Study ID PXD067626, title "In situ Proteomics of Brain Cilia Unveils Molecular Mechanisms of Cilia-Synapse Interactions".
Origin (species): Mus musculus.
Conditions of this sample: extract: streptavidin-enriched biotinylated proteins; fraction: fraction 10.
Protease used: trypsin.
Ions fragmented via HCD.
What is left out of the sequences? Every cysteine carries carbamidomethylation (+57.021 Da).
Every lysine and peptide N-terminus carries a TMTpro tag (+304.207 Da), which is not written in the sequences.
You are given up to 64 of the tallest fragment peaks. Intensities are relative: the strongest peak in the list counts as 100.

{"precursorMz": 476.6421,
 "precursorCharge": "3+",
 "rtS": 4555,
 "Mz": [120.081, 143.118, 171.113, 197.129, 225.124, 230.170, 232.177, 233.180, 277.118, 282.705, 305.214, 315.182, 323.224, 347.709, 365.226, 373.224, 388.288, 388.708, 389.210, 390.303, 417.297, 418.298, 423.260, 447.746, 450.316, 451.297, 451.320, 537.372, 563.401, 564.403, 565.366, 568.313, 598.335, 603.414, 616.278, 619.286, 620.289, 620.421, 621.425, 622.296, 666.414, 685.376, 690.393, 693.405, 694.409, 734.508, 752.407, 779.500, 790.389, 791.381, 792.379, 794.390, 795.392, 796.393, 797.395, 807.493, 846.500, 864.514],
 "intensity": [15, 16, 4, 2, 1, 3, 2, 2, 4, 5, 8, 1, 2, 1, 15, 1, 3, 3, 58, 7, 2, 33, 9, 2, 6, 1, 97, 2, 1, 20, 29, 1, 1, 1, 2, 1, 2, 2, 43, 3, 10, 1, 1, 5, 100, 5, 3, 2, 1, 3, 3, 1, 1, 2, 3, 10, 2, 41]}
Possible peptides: {"IFELGLK": 0.98}
Calculated monoisotopic mass: 1426.9045 Da | Error: -0.0 ppm | Explained intensity: 75% | Backbone bonds with an ion: 6 of 6 | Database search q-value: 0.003 | Order not fixed by the main ion series: none
Assigned peaks: 120.08 [imm F], 143.12 [int(LG-CO)], 171.11 [int(LG)], 277.12 [int(FE)], 282.71 [y2++], 305.21 [intact tag], 390.30 [a1], 418.30 [b1], 451.32 [y1], 537.37 [a2], 564.40 [y2], 565.37 [b2], 603.41 [y3-H2O], 621.43 [y3], 666.41 [a3], 694.41 [b3], 734.51 [y4], 779.50 [a4], 807.49 [b4], 846.50 [b5-H2O], 864.51 [b5]